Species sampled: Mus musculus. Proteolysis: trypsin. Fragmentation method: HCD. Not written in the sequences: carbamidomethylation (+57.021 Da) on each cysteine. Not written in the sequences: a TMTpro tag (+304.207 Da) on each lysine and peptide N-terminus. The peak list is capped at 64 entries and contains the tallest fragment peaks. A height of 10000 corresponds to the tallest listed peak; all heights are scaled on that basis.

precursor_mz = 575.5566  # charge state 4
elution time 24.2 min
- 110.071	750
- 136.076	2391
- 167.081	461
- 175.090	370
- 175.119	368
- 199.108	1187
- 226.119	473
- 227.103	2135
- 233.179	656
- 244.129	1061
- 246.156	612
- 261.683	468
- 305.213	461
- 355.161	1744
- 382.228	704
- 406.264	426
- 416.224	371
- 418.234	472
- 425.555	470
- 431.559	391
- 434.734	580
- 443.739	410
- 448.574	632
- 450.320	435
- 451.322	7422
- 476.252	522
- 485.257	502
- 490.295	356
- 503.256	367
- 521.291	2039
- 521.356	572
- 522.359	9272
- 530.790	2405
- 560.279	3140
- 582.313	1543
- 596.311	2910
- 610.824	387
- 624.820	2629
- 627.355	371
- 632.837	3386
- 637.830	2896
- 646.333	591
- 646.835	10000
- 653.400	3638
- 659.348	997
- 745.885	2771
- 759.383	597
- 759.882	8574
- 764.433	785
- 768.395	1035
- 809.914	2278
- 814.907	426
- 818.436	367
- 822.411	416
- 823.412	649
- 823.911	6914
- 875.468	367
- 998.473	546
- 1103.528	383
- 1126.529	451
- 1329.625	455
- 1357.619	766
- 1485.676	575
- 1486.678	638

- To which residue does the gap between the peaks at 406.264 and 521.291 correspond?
  The interval measures 115.027 and matches asparagine (N) with deamidation, residue mass 115.027.

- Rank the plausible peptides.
  TN[Deamidated]GTRPQMTPEQMAK
Match confidence: 0.99

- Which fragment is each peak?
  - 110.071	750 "n/a"
- 136.076	2391 "n/a"
- 167.081	461 "n/a"
- 175.090	370 "n/a"
- 175.119	368 "n/a"
- 199.108	1187 "TP internal"
- 226.119	473 "PQ internal"
- 227.103	2135 "PE internal"
- 233.179	656 "n/a"
- 244.129	1061 "n/a"
- 246.156	612 "n/a"
- 261.683	468 "y2^2"
- 305.213	461 "whole tag"
- 355.161	1744 "PEQ internal"
- 382.228	704 "n/a"
- 406.264	426 "b1"
- 416.224	371 "n/a"
- 418.234	472 "b5^2"
- 425.555	470 "n/a"
- 431.559	391 "n/a"
- 434.734	580 "n/a"
- 443.739	410 "n/a"
- 448.574	632 "n/a"
- 450.320	435 "n/a"
- 451.322	7422 "y1"
- 476.252	522 "n/a"
- 485.257	502 "n/a"
- 490.295	356 "n/a"
- 503.256	367 "n/a"
- 521.291	2039 "b2"
- 521.356	572 "n/a"
- 522.359	9272 "y2"
- 530.790	2405 "b7^2"
- 560.279	3140 "n/a"
- 582.313	1543 "n/a"
- 596.311	2910 "b8^2"
- 610.824	387 "n/a"
- 624.820	2629 "n/a"
- 627.355	371 "n/a"
- 632.837	3386 "n/a"
- 637.830	2896 "b9-18^2"
- 646.333	591 "n/a"
- 646.835	10000 "b9^2"
- 653.400	3638 "y3"
- 659.348	997 "n/a"
- 745.885	2771 "n/a"
- 759.383	597 "n/a"
- 759.882	8574 "b11^2"
- 764.433	785 "y4-17"
- 768.395	1035 "n/a"
- 809.914	2278 "n/a"
- 814.907	426 "b12-18^2"
- 818.436	367 "b5-17"
- 822.411	416 "n/a"
- 823.412	649 "n/a"
- 823.911	6914 "b12^2"
- 875.468	367 "n/a"
- 998.473	546 "n/a"
- 1103.528	383 "n/a"
- 1126.529	451 "n/a"
- 1329.625	455 "n/a"
- 1357.619	766 "n/a"
- 1485.676	575 "n/a"
- 1486.678	638 "n/a"